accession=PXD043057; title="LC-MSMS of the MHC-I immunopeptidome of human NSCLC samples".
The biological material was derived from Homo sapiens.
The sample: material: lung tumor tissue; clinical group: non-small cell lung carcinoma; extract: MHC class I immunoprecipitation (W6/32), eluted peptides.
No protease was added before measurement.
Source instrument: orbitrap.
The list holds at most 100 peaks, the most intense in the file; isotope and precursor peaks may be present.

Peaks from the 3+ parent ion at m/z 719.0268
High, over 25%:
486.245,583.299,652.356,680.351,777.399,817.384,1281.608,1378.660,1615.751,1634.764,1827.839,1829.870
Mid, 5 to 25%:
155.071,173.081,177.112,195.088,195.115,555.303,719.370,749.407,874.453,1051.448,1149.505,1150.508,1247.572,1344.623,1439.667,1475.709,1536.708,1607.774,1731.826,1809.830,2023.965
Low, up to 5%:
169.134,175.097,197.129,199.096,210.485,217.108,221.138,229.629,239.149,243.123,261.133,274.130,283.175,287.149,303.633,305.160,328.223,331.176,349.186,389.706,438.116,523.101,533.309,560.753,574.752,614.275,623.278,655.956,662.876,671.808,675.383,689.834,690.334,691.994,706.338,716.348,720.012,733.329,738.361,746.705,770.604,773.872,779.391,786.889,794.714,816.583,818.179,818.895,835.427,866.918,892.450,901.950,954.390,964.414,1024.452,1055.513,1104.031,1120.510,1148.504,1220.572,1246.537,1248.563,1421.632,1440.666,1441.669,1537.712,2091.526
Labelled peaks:
- 328.22: y3 +PVL
- 835.43: y8
- 892.45: y9 +G
- 1055.51: y10 +Y
- 1281.61: y12 +PE
- 1378.66: y13 +P
- 689.83: y13^2
- 1475.71: y14 +P
- 738.36: y14^2
- 786.89: y15^2 +P
- 195.09: b2 +GH
- 486.25: b5 +PPP
- 583.30: b6 +P
- 680.35: b7 +P
- 777.40: b8 +P
- 874.45: b9 +P
- 1827.84: b18
- 2023.97: b20 +PV
- 274.13: b3-H2O
- 1607.77: b16-H2O
- 1809.83: b18-H2O
- 555.30: a6
- 652.36: a7
- 749.41: a8
- 169.13: internal PV-CO
- 197.13: internal PV
Match: GHPPPPPPPPEYGPHADSPVL
Match probability: 0.98
Elemental formula: C101H143N25O28
Theoretical neutral mass: 2154.0534 Da
Backbone bonds with an ion: 11 of 20
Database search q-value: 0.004
Neutral mass: 2154.059 Da
Order taken from the database: G1-H2, P10-E11, P14-S18, P19-V20